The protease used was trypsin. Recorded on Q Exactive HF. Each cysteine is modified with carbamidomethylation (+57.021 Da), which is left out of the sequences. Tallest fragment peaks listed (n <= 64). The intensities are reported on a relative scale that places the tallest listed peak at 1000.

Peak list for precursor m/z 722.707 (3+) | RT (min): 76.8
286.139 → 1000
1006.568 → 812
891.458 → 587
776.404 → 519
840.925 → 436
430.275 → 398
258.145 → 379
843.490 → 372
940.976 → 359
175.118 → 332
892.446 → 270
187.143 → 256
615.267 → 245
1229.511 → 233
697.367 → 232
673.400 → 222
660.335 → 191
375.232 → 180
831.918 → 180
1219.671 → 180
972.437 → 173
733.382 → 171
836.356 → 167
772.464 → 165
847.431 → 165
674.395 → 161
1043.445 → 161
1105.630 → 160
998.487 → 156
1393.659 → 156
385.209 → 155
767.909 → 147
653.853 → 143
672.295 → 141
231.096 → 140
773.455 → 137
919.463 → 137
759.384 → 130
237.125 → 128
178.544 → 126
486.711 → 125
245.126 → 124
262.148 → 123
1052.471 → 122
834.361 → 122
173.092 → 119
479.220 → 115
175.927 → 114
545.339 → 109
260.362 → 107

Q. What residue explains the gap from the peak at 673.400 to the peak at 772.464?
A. gap=99.064; residue=valine (V); residue mass=99.068

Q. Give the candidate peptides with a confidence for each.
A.
- DGIVTEGTSSNVYAVKDGVVR (confidence 99%)

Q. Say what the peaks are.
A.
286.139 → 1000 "b3+"
1006.568 → 812 "y9+"
891.458 → 587 "y17++"
776.404 → 519 "y15++"
840.925 → 436 "y16++"
430.275 → 398 "y4+"
258.145 → 379 "a3+"
843.490 → 372 "y8+"
940.976 → 359 "y18++"
175.118 → 332 "y1+"
892.446 → 270 "?"
187.143 → 256 "?"
615.267 → 245 "?"
1229.511 → 233 "?"
697.367 → 232 "y13++"
673.400 → 222 "y6+"
660.335 → 191 "?"
375.232 → 180 "?"
831.918 → 180 "y16-H2O++"
1219.671 → 180 "y11+"
972.437 → 173 "?"
733.382 → 171 "?"
836.356 → 167 "?"
772.464 → 165 "y7+"
847.431 → 165 "?"
674.395 → 161 "?"
1043.445 → 161 "b11-H2O+"
1105.630 → 160 "y10+"
998.487 → 156 "?"
1393.659 → 156 "?"
385.209 → 155 "b4+"
767.909 → 147 "y15-NH3++"
653.853 → 143 "y12++"
672.295 → 141 "?"
231.096 → 140 "int(TE)"
773.455 → 137 "?"
919.463 → 137 "?"
759.384 → 130 "?"
237.125 → 128 "?"
178.544 → 126 "?"
486.711 → 125 "?"
245.126 → 124 "?"
262.148 → 123 "?"
1052.471 → 122 "?"
834.361 → 122 "?"
173.092 → 119 "?"
479.220 → 115 "?"
175.927 → 114 "?"
545.339 → 109 "?"
260.362 → 107 "?"

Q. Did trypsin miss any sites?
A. 1 altogether: after K16.